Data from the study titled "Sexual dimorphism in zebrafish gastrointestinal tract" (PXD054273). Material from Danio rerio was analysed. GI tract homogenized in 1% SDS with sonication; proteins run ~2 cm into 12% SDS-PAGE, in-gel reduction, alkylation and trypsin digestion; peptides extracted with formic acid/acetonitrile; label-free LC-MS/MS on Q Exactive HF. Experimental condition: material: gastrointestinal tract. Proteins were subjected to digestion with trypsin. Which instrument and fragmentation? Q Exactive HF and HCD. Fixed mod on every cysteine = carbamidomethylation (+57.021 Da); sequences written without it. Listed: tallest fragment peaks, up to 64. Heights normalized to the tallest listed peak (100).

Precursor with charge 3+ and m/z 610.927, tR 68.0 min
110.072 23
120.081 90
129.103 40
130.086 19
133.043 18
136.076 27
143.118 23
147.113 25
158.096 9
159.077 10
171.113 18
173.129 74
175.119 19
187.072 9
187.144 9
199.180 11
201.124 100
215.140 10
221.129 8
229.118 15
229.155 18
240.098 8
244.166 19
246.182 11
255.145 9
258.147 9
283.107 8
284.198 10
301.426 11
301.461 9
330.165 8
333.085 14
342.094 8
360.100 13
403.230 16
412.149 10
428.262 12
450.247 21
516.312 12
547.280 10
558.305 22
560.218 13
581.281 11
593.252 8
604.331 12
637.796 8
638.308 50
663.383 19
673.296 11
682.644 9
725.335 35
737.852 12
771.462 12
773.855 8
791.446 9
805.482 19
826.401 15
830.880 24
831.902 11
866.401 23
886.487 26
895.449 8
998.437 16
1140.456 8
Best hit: SLEDDICGDTSGMFQR
ID confidence: 99%
Other possibilities: nothing close
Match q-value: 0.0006
From protein: Annexin A4 isoform X1 (anxa4, A0AC58GJ28)
Order not shown by the fragments: S1-L2, G8-D9, F14-Q15
Marked peaks:
y1	175.119
y3	450.247
y4	581.281
y5	638.308
y6	725.335
y7	826.401
y9	998.437
b2	201.124
b3	330.165
b5	560.218
b6	673.296
y10-H2O	1140.456
a2	173.129
internal-CGD	333.085
immonium F	120.081
immonium C(cam)	133.043